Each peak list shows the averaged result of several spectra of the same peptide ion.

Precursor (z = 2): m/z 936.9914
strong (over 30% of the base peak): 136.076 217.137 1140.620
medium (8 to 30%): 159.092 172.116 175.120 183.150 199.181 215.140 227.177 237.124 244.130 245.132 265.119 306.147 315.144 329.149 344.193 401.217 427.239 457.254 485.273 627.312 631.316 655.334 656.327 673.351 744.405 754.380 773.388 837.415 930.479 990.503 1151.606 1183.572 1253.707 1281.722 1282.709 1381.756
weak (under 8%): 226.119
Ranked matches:
* SAFWQLPLWLSSPANR, 99%
Molecular formula: C89H129N23O22
Calculated mass: 1871.9683 Da
Bond coverage: 9 of 15
Order not fixed by the main ion series: S1-F3, P7-L8, P13-N15
Peak labels:
175.120: y1
457.254: y4
631.316: y6
744.405: y7
930.479: y8
1140.620: y10
1253.707: y11
1381.756: y12
306.147: b3
159.092: Imm-W

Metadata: Organism of origin: Escherichia coli. The fragments were produced by HCD.